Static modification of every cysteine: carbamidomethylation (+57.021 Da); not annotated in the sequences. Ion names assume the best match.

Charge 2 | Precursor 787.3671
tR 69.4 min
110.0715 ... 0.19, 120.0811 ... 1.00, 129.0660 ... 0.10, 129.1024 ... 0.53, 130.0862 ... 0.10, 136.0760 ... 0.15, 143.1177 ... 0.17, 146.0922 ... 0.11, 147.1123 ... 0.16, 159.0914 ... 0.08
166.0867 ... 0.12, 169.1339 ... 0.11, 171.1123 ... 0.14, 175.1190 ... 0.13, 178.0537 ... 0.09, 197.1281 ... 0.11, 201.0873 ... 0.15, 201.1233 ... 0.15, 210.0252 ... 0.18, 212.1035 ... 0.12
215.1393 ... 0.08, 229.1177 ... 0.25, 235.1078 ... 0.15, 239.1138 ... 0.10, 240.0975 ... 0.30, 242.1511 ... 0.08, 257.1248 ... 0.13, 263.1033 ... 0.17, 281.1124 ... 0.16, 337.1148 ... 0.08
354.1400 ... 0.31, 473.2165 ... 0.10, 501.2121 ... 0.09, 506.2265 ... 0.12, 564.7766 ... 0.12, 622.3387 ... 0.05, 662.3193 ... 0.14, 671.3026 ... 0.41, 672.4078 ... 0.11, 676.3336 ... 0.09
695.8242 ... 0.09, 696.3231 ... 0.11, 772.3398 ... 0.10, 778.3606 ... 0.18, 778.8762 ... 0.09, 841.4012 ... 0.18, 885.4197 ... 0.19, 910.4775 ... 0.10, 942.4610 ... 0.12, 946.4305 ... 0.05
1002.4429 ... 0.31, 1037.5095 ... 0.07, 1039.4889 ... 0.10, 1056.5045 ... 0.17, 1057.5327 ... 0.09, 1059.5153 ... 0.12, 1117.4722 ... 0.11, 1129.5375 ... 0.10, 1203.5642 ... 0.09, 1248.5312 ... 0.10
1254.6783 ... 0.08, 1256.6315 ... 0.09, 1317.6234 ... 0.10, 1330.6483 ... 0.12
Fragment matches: 166.0867 (y1 +F), 281.1124 (y2 +D), 671.3026 (y5 +KDF), 841.4012 (y7 +GI), 942.4610 (y8 +T), 1056.5045 (y9 +N), 1203.5642 (y10 +F), 1317.6234 (y11 +N), 257.1248 (b2 +QQ), 263.1033 (y2-H2O), 1039.4889 (y9-NH3), 239.1138 (b2-H2O), 240.0975 (b2-NH3), 354.1400 (b3-NH3), 501.2121 (b4-NH3), 772.3398 (b7-H2O), 885.4197 (b8-H2O), 1129.5375 (b10-NH3), 564.7766 (b10-H2O++), 695.8242 (b12-H2O++), 696.3231 (b12-NH3++), 778.3606 (p-H2O++), 143.1177 (internal GI-CO), 171.1123 (internal GI), 506.2265 (internal KDFD), 120.0811 (Imm-F)
Sequence: QQNFNTGIKDFDF [confident, 99%]
PTMs: none; Mass error: -0.8 ppm; Taxon: Homo sapiens; Residues the ladder does not order: G7-I8, K9-F11

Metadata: The material is from Homo sapiens. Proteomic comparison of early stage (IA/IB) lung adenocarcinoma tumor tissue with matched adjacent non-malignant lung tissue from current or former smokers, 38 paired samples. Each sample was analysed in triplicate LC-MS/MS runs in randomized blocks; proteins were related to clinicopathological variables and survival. Sample conditions: material: lung tissue; clinical group: adjacent non-malignant lung tissue; method: nanoLC-MS/MS, Q Exactive Plus, data-dependent, label-free. Fragmentation used: HCD.